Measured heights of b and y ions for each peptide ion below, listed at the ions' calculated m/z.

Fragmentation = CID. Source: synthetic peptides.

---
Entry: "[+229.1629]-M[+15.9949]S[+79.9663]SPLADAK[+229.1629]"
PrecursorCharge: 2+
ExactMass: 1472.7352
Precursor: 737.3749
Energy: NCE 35
x: [376.28,377.21,447.31,544.20,562.34,631.24,633.38,728.29,746.46,841.37,843.51,912.41,930.55,1027.44,1097.54,1098.47]
y: [0.210,0.070,1.000,0.080,0.120,0.030,0.100,0.170,0.040,0.060,0.560,0.100,0.720,0.480,0.050,0.050]
annotation: ["y1","b1","y2","b2","y3","b3","y4","b4","y5","b5","y6","b6","y7","b7","y8","b8"]

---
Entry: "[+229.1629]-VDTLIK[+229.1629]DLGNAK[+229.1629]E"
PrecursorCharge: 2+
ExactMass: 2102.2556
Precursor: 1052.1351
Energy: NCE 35
x: [329.24,444.27,505.32,545.31,564.87,576.36,622.39,658.40,666.90,678.93,690.40,707.44,723.44,747.42,764.46,771.48,779.98,799.98,830.51,860.50,888.02,975.53,978.61,1128.74,1243.77,1332.79,1356.85,1413.87,1445.87,1527.91,1558.96,1598.95,1660.00,1775.03]
y: [0.030,0.220,0.100,0.100,0.010,0.080,0.090,0.190,0.050,0.010,0.060,0.010,0.060,0.220,0.070,0.150,0.050,0.030,0.870,0.970,0.190,0.480,0.820,0.200,1.000,0.260,0.130,0.060,0.120,0.090,0.040,0.080,0.160,0.070]
annotation: ["b1","b2","y2","b3","b6++","y3","b7++","b4","y8++","b8++","y4","b9++","y9++","y5","b10++","b5","y10++","b11++","y11++","y6","y12++","y7","b12++","b6","b7","y8","b8","b9","y9","b10","y10","b11","y11","y12"]

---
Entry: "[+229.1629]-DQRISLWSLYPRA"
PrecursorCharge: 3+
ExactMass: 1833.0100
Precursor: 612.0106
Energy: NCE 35
x: [315.18,343.21,345.20,415.24,471.78,506.27,564.82,603.34,619.36,664.88,706.39,745.42,746.41,794.94,892.47,1005.55,1092.58,1205.67]
y: [0.020,0.020,0.320,0.020,0.020,0.040,0.040,0.010,0.030,0.110,0.080,1.000,0.350,0.030,0.040,0.010,0.010,0.020]
annotation: ["b3++","y3","b1","b5++","b6++","y4","b7++","y10++","y5","b9++","y6","y12++","b10++","b11++","y7","y8","y9","y10"]

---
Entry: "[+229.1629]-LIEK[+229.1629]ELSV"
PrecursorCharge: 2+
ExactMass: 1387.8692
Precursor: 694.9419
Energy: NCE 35
x: [343.25,456.34,471.82,523.82,536.34,585.38,592.89,636.40,804.50,933.55,942.64,1046.63,1071.68]
y: [0.270,0.170,0.110,0.030,0.960,0.240,0.810,1.000,0.250,0.250,0.020,0.360,0.020]
annotation: ["b1","b2","b4++","y7++","b5++","b3","b6++","b7++","y5","y6","b4","y7","b5"]

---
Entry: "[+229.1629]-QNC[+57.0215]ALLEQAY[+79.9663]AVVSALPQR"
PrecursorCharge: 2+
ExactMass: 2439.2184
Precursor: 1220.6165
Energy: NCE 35
x: [358.23,400.23,470.78,472.27,513.31,584.35,592.30,627.82,632.30,671.38,691.85,703.34,756.37,770.45,812.91,816.42,869.52,904.97,929.51,940.56,984.98,1058.55,1183.59,1186.61,1254.62,1257.65,1382.68,1500.68,1511.73,1571.71,1624.81,1670.78,1737.89,1769.85,1808.93,1856.88,1927.92,1968.96]
y: [0.080,0.540,0.020,0.200,0.340,0.190,0.020,0.050,0.380,0.720,0.060,0.570,0.110,0.590,0.110,1.000,0.340,0.130,0.860,0.420,0.290,0.980,0.920,0.890,0.500,0.350,0.110,0.240,0.240,0.270,0.580,0.390,0.330,0.550,0.180,0.030,0.110,0.090]
annotation: ["b1","y3","y9++","b2","y4","y5","y10++","y11++","b3","y6","y12++","b4","y13++","y7","y14++","b5","y8","y16++","b6","y9","y17++","b7","y10","b8","y11","b9","y12","b10","y13","b11","y14","b12","y15","b13","y16","b14","b15","y17"]

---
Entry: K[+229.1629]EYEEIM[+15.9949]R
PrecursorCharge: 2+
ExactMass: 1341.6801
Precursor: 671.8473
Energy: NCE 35
x: [282.64,322.15,390.21,435.24,454.73,487.31,511.27,564.28,584.79,650.37,693.32,779.41,856.39,908.46,1021.54,1168.58]
y: [0.020,0.020,0.020,0.290,0.060,0.650,0.070,0.370,0.070,0.190,0.020,0.820,0.340,1.000,0.360,0.150]
annotation: ["y4++","y2","b4++","y3","b5++","b2","b6++","y4","b7++","b3","y5","b4","y6","b5","b6","b7"]

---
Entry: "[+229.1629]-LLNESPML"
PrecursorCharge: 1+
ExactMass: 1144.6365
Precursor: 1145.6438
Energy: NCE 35
x: [343.25,360.20,456.34,570.38,699.42,786.46,803.40,883.51,1014.55]
y: [0.050,0.020,0.120,0.180,0.580,1.000,0.020,0.020,0.310]
annotation: ["b1","y3","b2","b3","b4","b5","y7","b6","b7"]